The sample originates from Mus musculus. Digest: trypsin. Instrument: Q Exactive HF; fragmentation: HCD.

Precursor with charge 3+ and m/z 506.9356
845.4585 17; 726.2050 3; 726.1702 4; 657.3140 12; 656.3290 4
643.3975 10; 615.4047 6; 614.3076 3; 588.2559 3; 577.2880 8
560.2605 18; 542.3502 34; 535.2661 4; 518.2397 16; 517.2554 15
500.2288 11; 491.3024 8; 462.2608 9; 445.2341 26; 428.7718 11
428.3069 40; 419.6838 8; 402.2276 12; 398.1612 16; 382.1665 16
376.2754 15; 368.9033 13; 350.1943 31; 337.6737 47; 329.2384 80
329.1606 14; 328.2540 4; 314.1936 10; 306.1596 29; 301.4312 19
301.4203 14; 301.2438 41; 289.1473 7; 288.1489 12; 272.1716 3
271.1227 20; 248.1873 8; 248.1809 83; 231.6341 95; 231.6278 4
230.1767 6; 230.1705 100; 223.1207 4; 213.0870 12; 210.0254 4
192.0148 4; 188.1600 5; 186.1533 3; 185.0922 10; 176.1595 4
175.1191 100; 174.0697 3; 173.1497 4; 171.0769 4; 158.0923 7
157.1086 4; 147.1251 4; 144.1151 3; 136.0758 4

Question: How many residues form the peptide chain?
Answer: A total of 11 residues.

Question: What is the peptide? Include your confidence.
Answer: [TMT6plex]-VVNTSDPDMRR
Probability correct: 99%
Lower-ranked matches: none

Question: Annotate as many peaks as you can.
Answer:
  175.1191 y1
  462.2608 y3
  231.6341 y3++
  577.2880 y4
  289.1473 y4++
  337.6737 y5++
  329.2384 b1
  428.3069 b2
  542.3502 b3
  643.3975 b4
  845.4585 b6
  157.1086 y1-H2O
  158.0923 y1-NH3
  314.1936 y2-NH3
  445.2341 y3-NH3
  223.1207 y3-NH3++
  560.2605 y4-NH3
  656.3290 y5-H2O
  657.3140 y5-NH3
  329.1606 y5-NH3++
  301.2438 a1
  615.4047 a4
  185.0922 internal DP-CO
  213.0870 internal DP
  288.1489 internal MR
  500.2288 internal PDMR
  230.1705 cleaved tag

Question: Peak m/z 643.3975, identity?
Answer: The peak at m/z 643.3975 is assigned to b4, which represents the first 4 residues (VVNT), charge 1+.

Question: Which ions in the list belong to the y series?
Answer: y1, y3, y4 and y5.